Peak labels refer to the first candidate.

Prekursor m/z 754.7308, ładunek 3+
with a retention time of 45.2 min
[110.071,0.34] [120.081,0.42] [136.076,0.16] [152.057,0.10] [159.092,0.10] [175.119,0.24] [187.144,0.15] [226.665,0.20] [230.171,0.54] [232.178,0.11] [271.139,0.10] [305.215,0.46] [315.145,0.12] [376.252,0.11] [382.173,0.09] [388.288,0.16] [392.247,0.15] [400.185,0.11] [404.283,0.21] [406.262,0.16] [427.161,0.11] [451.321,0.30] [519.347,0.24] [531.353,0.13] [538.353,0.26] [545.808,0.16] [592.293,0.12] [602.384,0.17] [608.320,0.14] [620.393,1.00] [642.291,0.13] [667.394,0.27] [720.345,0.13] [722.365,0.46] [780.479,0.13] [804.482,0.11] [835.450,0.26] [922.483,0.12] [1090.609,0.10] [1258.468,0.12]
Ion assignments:
immonium F 120.081
intact tag 305.215
b1+ 392.247
y1+ 451.321
y2+ 538.353
b3+ 608.320
y3+ 667.394
b4+ 722.365
y4+ 780.479
b5+ 835.450
b6+ 922.483
ID: [+304.2071]-SSENISNFNNALESK[+304.2071]
Conf.: 0.99
Could also be: -
Elemental formula: C84[13C]14H158N22[15N]4O34
Theoretical neutral mass: 2261.1785 Da
Precursor error: -3.5 ppm
Intensity explained: 35%
Cleavages seen: 9 of 14
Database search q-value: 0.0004
Taxon: Homo sapiens
Measured neutral mass: 2261.171 Da
Peptide ends: one end was not made by the enzyme
Residues the ladder does not order: S2-E3, N7-A11

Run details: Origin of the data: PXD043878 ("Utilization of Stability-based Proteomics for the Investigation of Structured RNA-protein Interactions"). The sample originates from Homo sapiens. Recorded for this sample: strain: LNCaP; material: nuclear lysate. The enzyme used for digestion was trypsin. Instrument used: Orbitrap Exploris 480. Fragmentation used: HCD.